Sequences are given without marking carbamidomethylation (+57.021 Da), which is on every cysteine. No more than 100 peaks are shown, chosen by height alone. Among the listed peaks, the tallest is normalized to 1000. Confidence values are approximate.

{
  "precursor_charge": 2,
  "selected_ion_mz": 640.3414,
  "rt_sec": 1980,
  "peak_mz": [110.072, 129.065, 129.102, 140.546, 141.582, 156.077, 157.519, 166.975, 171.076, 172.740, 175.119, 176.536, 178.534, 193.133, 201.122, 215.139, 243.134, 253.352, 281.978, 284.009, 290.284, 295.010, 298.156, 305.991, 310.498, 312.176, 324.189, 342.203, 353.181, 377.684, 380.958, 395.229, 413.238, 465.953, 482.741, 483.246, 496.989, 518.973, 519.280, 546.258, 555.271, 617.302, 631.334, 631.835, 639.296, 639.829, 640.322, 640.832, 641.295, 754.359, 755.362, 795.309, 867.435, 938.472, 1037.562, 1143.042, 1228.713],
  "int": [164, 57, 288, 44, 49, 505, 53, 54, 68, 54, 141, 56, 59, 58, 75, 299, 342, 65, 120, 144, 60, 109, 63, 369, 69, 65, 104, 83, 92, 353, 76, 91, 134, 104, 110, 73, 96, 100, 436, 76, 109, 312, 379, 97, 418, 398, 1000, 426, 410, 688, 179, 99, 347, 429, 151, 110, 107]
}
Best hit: EIVALHAQQDR (confidence 0.99)
Elemental formula: C54H90N18O18 | Organism: Homo sapiens
Assigned peaks: 110.072 (imm H), 175.119 (y1), 215.139 (a2), 243.134 (b2), 324.189 (b3-H2O), 342.203 (b3), 377.684 (y6²⁺), 395.229 (b4-H2O), 413.238 (b4), 519.280 (y9²⁺), 546.258 (y4), 617.302 (y5), 631.334 (parent-H2O²⁺), 631.835 (parent-H2O²⁺ 13C), 754.359 (y6), 755.362 (y6 13C), 867.435 (y7), 938.472 (y8), 1037.562 (y9)

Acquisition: Source species: Homo sapiens. Tandem mass spectra were obtained by HCD.